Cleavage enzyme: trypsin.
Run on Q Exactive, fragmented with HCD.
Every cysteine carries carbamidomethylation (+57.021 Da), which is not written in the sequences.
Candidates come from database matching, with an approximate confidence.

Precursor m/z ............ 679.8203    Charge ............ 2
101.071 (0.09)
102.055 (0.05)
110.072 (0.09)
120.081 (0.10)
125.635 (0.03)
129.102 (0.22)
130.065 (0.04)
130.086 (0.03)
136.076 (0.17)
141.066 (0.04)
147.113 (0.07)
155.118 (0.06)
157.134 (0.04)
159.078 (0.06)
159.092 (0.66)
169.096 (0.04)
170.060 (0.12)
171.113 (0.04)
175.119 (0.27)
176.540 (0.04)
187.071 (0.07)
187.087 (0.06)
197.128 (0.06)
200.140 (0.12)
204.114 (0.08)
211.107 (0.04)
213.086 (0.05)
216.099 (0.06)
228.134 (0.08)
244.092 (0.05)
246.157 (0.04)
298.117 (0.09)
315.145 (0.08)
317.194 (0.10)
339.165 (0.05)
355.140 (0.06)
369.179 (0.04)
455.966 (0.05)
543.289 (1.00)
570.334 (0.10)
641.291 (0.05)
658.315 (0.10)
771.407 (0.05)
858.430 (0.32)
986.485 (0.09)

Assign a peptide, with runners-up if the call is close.
ADWQSLDPEAAR
Posterior probability: 99%
Other candidates: none close

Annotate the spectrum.
175.119 y1, 246.157 y2, 317.194 y3, 543.289 y5, 658.315 y6, 771.407 y7, 858.430 y8, 986.485 y9, 187.071 b2, 641.291 y6-NH3, 355.140 b3-H2O, 159.078 a2, 213.086 internal-DP, 216.099 internal-QS, 315.145 internal-WQ, 369.179 internal-PEAA, 101.071 imm(Q), 102.055 imm(E), 159.092 imm(W)

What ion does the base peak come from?
The peak at m/z 543.289 comes from y5, that is, the last 5 residues (PEAAR), charge 1+.

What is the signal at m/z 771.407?
That's y7 at m/z 771.407, in other words the last 7 residues (LDPEAAR), charge 1+.